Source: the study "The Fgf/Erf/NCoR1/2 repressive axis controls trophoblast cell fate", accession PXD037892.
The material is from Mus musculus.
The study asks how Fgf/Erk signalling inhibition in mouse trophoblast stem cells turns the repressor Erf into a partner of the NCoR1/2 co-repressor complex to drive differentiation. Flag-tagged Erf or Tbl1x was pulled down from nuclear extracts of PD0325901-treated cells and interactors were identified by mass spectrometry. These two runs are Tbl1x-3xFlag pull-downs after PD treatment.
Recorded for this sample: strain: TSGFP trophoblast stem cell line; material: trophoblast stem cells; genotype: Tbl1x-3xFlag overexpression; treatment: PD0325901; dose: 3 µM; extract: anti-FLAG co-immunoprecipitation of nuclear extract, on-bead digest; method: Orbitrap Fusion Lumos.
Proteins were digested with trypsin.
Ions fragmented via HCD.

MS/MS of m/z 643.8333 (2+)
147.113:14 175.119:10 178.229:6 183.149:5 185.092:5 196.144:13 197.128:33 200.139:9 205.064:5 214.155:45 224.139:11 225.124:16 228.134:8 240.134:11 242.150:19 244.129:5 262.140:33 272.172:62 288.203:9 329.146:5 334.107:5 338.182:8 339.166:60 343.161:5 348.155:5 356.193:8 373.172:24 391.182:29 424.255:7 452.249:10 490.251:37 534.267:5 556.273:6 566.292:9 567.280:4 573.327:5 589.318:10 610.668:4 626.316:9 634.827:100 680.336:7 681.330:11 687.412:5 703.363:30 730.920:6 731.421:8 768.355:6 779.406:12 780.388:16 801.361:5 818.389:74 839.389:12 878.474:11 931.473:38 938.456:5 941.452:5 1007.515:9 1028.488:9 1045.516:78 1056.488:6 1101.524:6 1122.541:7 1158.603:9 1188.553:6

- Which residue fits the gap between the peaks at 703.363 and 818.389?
  The gap comes to 115.026. The residue that fits is aspartate (D), residue mass 115.027.

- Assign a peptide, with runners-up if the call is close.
  QLNLDNVVEDK (prob. 0.99)

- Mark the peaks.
  147.113	y1
262.140	y2
391.182	y3
490.251	y4
589.318	y5
703.363	y6
818.389	y7
931.473	y8
1045.516	y9
1158.603	y10
242.150	b2
356.193	b3
244.129	y2-H2O
373.172	y3-H2O
801.361	y7-NH3
1028.488	y9-NH3
224.139	b2-H2O
225.124	b2-NH3
338.182	b3-H2O
339.166	b3-NH3
452.249	b4-NH3
566.292	b5-H2O
567.280	b5-NH3
680.336	b6-H2O
779.406	b7-H2O
780.388	b7-NH3
878.474	b8-H2O
1007.515	b9-H2O
1122.541	b10-H2O
214.155	a2
634.827	p-H2O++
200.139	internal-LN-CO
228.134	internal-LN
329.146	internal-DNV
343.161	internal-NLD

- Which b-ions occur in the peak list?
  b2 and b3.